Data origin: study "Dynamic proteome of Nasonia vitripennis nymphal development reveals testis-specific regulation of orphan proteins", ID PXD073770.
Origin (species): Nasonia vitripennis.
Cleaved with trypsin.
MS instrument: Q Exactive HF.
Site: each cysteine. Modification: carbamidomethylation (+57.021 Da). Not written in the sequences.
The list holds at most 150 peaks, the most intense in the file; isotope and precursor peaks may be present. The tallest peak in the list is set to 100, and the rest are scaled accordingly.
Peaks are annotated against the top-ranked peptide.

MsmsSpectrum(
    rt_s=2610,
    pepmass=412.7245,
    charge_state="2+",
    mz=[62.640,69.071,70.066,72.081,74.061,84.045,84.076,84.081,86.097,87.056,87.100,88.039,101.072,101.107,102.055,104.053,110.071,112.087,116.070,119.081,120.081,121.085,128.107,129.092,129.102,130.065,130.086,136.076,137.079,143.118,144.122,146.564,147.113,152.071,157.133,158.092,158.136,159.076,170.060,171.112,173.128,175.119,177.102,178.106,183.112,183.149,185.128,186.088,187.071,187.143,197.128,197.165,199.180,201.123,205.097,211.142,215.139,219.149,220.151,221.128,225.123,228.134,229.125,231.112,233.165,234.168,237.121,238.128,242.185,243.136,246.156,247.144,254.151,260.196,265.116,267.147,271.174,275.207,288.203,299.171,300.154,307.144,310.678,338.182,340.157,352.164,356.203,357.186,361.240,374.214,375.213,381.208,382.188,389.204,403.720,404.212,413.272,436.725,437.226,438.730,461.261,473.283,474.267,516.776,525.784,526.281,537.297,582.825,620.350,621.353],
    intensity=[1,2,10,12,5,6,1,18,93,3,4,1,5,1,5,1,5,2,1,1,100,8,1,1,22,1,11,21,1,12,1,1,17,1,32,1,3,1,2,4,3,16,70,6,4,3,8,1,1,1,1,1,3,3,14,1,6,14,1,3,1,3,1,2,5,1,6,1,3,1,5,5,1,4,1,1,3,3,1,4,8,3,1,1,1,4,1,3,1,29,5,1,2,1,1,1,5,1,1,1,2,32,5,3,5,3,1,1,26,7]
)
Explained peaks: 72.081 imm. V, 84.045 imm. Q-NH3, 101.072 imm. Q, 112.087 imm. R-NH3, 120.081 imm. F, 121.085 imm. F M+1, 158.092 y1-NH3+, 175.119 y1+, 177.102 a2+, 178.106 a2+ M+1, 205.097 b2+, 219.149 FV-CO internal, 220.151 FV-CO internal M+1, 228.134 VQ internal, 246.156 y2+, 247.144 FV internal, 299.171 VQA internal, 310.678 y5++, 352.164 b3+, 356.203 y3-H2O+, 357.186 y3-NH3+, 374.214 y3+, 403.720 precursor-H2O++, 404.212 precursor-NH3++, 473.283 y4+, 620.350 y5+, 621.353 y5+ M+1
Leading candidate: GFFVQAR
Conf.: confident, 99%
Mods: none
Elemental formula: C39H57N11O9
Theoretical neutral mass: 823.4341 Da
Precursor mass error: +0.5 ppm
Bonds covered: 5 of 6
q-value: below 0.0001
Source protein: Reelin domain-containing protein (100115148, A0A7M7H4H8)
Taxon: Nasonia vitripennis
Order not fixed by the main ion series: G1-F2